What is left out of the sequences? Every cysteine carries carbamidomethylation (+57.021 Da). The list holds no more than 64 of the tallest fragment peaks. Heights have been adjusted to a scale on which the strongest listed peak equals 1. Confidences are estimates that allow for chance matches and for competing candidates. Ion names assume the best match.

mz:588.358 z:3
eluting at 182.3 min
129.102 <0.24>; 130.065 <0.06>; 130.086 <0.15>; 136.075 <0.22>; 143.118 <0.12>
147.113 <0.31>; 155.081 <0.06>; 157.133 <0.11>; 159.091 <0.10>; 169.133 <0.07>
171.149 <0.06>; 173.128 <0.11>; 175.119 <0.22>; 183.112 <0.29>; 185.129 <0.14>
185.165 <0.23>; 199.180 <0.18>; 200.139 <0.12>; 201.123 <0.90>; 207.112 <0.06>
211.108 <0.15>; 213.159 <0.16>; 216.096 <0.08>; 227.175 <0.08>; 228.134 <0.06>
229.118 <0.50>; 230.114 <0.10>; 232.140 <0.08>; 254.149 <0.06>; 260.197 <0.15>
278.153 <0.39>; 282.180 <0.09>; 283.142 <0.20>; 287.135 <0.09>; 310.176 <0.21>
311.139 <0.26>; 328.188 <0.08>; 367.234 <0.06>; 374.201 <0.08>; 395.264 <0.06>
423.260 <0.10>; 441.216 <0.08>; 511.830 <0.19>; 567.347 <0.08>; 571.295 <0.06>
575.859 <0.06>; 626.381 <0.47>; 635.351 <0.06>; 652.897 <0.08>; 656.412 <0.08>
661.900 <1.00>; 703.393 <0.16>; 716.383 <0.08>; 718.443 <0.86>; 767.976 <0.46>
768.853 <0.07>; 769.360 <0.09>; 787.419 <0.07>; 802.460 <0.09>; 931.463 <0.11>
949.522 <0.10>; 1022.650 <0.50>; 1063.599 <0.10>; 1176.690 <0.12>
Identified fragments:
m/z 129.102: y1-H2O
m/z 130.086: y1-NH3
m/z 147.113: y1
m/z 157.133: int. LA-CO
m/z 159.091: imm(W)
m/z 185.129: int. LA
m/z 185.165: int. VL-CO
m/z 201.123: a2
m/z 211.108: b2-H2O
m/z 213.159: int. VL
m/z 229.118: b2
m/z 230.114: int. TQ
m/z 260.197: y2
m/z 310.176: b3-H2O
m/z 328.188: b3
m/z 423.260: b4-H2O
m/z 511.830: y8++
m/z 567.347: y9-NH3++
m/z 575.859: y9++
m/z 626.381: y10++
m/z 652.897: y11-H2O++
m/z 656.412: y5
m/z 661.900: y11++
m/z 718.443: y12++
m/z 767.976: y13++
m/z 1022.650: y8
Sequence: EVVLATQPLRPLWIK (very strong, 99%)
Mods: none
Molecular formula: C84H139N21O20
Intensity explained: 63%
Neutral mass: 1762.052 Da

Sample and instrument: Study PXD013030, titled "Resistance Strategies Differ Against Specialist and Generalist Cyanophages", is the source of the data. The sample: organism: Synechococcus; treatment: uninfected. Digestion enzyme: trypsin. The spectra come from Q Exactive, and fragmentation was by HCD.